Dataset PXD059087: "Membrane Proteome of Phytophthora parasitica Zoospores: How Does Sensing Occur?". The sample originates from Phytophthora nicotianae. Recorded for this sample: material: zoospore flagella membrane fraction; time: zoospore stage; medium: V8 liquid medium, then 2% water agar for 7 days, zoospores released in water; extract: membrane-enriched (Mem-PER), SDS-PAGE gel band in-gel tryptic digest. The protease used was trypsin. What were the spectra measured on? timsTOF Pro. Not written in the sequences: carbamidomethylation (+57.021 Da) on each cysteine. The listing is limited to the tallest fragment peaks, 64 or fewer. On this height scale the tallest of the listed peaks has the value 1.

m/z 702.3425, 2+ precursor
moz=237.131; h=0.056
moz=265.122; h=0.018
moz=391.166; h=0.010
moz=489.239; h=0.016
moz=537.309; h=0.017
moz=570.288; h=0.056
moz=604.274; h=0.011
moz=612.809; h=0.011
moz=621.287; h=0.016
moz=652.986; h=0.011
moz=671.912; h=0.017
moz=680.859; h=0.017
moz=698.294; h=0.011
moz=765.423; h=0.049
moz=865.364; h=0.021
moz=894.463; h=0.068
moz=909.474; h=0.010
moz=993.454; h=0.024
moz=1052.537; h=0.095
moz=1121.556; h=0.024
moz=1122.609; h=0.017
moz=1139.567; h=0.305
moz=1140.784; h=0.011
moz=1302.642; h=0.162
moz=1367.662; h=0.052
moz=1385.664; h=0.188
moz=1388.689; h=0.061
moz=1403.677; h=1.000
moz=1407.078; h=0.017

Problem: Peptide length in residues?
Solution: It contains 12 residues.

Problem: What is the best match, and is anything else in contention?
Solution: TYSGTQ[+0.9840]IDFDKK, probability 99%

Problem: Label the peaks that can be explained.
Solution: 537.31: y4, 765.42: y6, 894.46: y7, 1052.54: y9, 1139.57: y10, 570.29: y10 2+, 1302.64: y11, 265.12: b2, 1121.56: y10-H2O, 391.17: b4-H2O, 1403.68: parent

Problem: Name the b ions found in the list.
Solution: b2.

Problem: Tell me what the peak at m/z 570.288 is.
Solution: The ion y10 2+ gives the peak at m/z 570.288; it corresponds to the last 10 residues (SGTQIDFDKK), charge 2+.